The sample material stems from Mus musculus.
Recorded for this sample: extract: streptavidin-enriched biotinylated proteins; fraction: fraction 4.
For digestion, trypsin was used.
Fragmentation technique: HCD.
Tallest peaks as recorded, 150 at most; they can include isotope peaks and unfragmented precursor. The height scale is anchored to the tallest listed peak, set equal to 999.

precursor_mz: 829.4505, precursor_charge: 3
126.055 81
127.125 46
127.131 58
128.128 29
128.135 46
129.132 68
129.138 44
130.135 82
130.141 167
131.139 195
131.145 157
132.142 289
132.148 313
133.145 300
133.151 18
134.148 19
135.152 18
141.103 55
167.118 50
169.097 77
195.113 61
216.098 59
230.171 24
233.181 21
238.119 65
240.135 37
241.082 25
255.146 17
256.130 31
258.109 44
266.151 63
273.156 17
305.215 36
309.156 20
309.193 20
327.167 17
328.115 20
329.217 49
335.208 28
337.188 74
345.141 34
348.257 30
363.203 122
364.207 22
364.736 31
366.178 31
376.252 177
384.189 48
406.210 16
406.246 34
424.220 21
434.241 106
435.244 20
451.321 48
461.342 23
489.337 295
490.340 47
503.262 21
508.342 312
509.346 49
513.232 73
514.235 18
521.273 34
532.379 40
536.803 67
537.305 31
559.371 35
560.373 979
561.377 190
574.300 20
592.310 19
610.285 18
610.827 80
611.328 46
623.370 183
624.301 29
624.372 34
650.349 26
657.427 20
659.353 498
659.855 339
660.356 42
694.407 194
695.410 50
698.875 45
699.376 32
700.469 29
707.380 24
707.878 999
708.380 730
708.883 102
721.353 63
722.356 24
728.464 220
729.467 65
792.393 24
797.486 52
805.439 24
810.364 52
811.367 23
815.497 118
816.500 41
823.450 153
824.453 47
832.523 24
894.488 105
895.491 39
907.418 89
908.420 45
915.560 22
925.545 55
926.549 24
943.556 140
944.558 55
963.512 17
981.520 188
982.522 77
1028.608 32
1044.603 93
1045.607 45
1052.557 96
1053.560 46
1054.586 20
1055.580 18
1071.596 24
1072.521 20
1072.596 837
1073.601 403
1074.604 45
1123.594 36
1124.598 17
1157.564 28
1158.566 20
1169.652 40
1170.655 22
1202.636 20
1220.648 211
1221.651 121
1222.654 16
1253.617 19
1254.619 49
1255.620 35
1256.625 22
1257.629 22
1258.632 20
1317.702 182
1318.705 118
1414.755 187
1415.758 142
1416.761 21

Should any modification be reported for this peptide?
Yes. Reportable: a TMTpro tag on the N-terminus and a TMTpro tag on K20.

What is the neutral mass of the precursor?
Multiplying (m/z − 1.00728) by 3 gives a neutral mass of 2485.330 Da.

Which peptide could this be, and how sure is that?
[TMTpro]-ALAPASQEPPPAASAEADGK[TMTpro]
Confidence in the match: 99%

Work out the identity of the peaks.
127.125 [reporter], 127.131 [reporter], 128.128 [reporter], 128.135 [reporter], 129.132 [reporter], 129.138 [reporter], 130.135 [reporter], 130.141 [reporter], 131.139 [reporter], 131.145 [reporter], 132.142 [reporter], 132.148 [reporter], 133.145 [reporter], 133.151 [reporter], 134.148 [reporter], 135.152 [reporter], 141.103 [internal-AP-CO], 167.118 [internal-PP-CO], 169.097 [internal-AP], 195.113 [internal-PP], 216.098 [internal-SQ], 238.119 [internal-PAS-H2O], 240.135 [internal-APA], 256.130 [internal-PAS], 258.109 [internal-QE], 266.151 [internal-PPA], 305.215 [intact tag], 327.167 [internal-APAS], 337.188 [internal-PPAA], 345.141 [internal-SQE], 348.257 [a1], 363.203 [internal-PPPA], 364.207 [internal-PPPA M+1], 376.252 [b1], 384.189 [internal-PASQ], 424.220 [internal-PPAAS], 434.241 [internal-PPPAA], 435.244 [internal-PPPAA M+1], 451.321 [y1], 461.342 [a2], 489.337 [b2], 490.340 [b2 M+1], 508.342 [y2], 509.346 [y2 M+1], 513.232 [internal-PASQE], 514.235 [internal-PASQE M+1], 521.273 [internal-PPPAAS], 532.379 [a3], 560.373 [b3], 561.377 [b3 M+1], 610.285 [internal-PASQEP], 610.827 [y10++], 611.328 [y10++ M+1], 623.370 [y3], 624.372 [y3 M+1], 650.349 [y11-H2O++], 657.427 [b4], 659.353 [y11++], 659.855 [y11++ M+1], 660.356 [y11++ M+2], 694.407 [y4], 695.410 [y4 M+1], 698.875 [y12-H2O++], 699.376 [y12-H2O++ M+1], 700.469 [a5], 707.878 [y12++], 708.380 [y12++ M+1], 708.883 [y12++ M+2], 728.464 [b5], 729.467 [b5 M+1], 797.486 [b6-H2O], 805.439 [y5-H2O], 815.497 [b6], 816.500 [b6 M+1], 823.450 [y5], 824.453 [y5 M+1], 894.488 [y6], 895.491 [y6 M+1], 915.560 [a7], 925.545 [b7-H2O], 926.549 [b7-H2O M+1], 943.556 [b7], 944.558 [b7 M+1], 963.512 [y7-H2O], 981.520 [y7], 982.522 [y7 M+1], 1044.603 [a8], 1045.607 [a8 M+1], 1052.557 [y8], 1053.560 [y8 M+1], 1054.586 [b8-H2O], 1055.580 [b8-H2O M+1], 1072.596 [b8], 1073.601 [b8 M+1], 1074.604 [b8 M+2], 1123.594 [y9], 1124.598 [y9 M+1], 1169.652 [b9], 1170.655 [b9 M+1], 1202.636 [y10-H2O], 1220.648 [y10], 1221.651 [y10 M+1], 1222.654 [y10 M+2], 1317.702 [y11], 1318.705 [y11 M+1], 1414.755 [y12], 1415.758 [y12 M+1], 1416.761 [y12 M+2]

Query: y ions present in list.
y1, y2, y3, y4, y5, y6, y7, y8, y9, y10, y11 and y12.

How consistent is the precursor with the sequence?
The theoretical m/z is 829.4509, which gives an error of -0.5 ppm.